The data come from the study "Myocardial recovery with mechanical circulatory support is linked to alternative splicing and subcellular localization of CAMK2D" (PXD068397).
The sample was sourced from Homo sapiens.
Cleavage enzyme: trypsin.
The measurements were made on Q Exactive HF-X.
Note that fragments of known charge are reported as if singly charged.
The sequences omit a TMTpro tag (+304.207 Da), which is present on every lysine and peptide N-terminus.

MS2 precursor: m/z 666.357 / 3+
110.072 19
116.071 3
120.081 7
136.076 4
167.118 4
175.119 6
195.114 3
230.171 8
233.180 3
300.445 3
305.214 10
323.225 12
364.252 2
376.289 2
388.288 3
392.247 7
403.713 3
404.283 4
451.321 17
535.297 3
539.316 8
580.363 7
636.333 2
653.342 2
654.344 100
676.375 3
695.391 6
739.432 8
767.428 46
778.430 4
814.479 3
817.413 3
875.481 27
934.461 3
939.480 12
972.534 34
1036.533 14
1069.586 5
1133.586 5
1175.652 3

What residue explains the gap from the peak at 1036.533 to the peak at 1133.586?
Between the peaks lies a gap of 97.053, matching proline (P), for which the residue mass is 97.053.

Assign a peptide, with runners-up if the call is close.
1) SFDIPPPPM[+15.9949]DEK | 0.99

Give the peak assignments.
654.344 → b3+
767.428 → b4+
972.534 → y6-CH4SO+
875.481 → y5-CH4SO+
451.321 → y1+
1036.533 → y6+
939.480 → y5+
305.214 → tag ion
539.316 → b2+
739.432 → a4+
580.363 → y2+
120.081 → imm(F)
392.247 → b1+
695.391 → y3+
1133.586 → y7+
1069.586 → y7-CH4SO+
778.430 → y4-CH4SO+
167.118 → internal-PP-CO
195.114 → internal-PP
364.252 → a1+
636.333 → b3-H2O+

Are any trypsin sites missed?
None present.